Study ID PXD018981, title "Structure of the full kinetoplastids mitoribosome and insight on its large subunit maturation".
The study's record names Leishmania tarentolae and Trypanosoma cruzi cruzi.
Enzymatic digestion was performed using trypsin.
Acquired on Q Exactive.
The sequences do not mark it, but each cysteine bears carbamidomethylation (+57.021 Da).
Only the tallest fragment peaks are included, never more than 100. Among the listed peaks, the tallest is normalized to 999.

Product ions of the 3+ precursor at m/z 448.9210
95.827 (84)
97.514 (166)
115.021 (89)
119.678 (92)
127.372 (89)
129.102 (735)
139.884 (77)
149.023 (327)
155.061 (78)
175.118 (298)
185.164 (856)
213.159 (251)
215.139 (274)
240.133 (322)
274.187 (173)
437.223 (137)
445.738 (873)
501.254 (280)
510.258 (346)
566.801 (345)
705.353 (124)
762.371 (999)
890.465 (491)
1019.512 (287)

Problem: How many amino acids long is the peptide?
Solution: It has 12 residues.

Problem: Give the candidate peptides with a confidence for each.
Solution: VIIEKGSSNLER - near certain, 99%

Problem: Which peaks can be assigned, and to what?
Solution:
ion	m/z
y1	175.118
a2	185.164
b2	213.159
y8-NH3^2	437.223
y8^2	445.738
y9-H2O^2	501.254
y9^2	510.258
y10^2	566.801
y6	705.353
y7	762.371
y8	890.465
y9	1019.512

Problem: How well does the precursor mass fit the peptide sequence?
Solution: Theoretical m/z = 448.9209, thus error = +0.2 ppm.

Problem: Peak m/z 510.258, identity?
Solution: The ion observed at m/z 510.258 is y9^2. It represents the last 9 residues (EKGSSNLER), charge 2+.

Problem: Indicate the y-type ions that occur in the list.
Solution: y1, y6, y7, y8, y9 and y10.

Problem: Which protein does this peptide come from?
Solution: Putative tRNA pseudouridine synthase A-like protein (C4B63_4g514, A0A2V2VZS4, Trypanosoma cruzi), residues 453 to 464; number of other genes with the same peptide: 3.